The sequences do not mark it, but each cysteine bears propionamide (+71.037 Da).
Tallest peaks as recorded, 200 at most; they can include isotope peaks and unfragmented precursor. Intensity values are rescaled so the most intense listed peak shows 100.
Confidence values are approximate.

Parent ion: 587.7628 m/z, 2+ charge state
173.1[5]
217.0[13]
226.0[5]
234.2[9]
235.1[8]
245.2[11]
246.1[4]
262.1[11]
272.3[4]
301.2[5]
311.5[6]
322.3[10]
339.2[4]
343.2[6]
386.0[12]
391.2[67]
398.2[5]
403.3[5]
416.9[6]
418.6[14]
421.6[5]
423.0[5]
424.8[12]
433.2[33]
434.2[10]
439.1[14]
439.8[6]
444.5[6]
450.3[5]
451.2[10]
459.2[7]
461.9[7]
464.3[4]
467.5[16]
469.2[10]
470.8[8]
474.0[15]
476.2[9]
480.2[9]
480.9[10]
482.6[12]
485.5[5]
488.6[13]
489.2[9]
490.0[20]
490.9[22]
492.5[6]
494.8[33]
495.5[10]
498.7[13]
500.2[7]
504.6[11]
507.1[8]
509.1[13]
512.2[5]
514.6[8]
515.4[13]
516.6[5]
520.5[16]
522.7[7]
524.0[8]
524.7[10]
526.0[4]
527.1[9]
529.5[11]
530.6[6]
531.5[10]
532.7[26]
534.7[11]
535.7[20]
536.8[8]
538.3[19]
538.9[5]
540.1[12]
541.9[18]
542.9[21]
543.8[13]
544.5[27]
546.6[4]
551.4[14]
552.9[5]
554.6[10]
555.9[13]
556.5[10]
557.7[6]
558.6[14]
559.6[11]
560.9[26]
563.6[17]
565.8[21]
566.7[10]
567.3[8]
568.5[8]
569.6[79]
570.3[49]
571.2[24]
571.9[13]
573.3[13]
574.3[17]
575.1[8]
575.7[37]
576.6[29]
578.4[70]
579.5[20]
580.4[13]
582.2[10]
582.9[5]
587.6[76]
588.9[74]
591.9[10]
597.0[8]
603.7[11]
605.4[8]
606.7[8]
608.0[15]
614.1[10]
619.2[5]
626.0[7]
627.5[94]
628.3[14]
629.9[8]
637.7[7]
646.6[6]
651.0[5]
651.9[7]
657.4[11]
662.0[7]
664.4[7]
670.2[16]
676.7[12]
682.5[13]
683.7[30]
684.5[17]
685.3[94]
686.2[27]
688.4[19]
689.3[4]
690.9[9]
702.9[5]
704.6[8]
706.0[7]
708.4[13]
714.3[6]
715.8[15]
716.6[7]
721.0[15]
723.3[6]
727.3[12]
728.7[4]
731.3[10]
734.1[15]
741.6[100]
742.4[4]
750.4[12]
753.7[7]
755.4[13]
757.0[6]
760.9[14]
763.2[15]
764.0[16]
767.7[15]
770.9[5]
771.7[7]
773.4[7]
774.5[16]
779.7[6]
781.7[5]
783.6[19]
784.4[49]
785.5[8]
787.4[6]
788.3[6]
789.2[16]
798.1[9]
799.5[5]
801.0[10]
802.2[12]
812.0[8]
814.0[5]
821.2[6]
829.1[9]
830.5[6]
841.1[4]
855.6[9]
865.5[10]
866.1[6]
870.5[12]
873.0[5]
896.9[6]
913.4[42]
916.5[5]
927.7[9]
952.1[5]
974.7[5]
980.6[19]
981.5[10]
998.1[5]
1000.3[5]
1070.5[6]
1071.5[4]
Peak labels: y2 322.3; y3 469.2; y5 685.3; y6 784.4; y7 913.4; b2 262.1; b3 391.2; b8 1000.3; y3-H2O 451.2; b5-H2O 573.3; precursor-H2O 2+ 578.4; y5 isotope 686.2; y6 isotope 785.5
Plausible peptides:
- NFEVTDM[Oxidation]FR (confidence 98%)
Molecular formula: C51H75N13O17S | Theoretical neutral mass: 1173.5125 Da | Bond coverage: 6 of 8

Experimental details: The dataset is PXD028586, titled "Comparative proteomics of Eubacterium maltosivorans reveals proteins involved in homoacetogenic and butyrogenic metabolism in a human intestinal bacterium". The origin of the sample is Eubacterium maltosivorans. Conditions of this sample: material: cells; time: late exponential phase. Proteolysis: trypsin. The instrument in this experiment was LTQ Orbitrap; ions were fragmented by CID. MS2 resolution: low (0.5 m/z tolerance).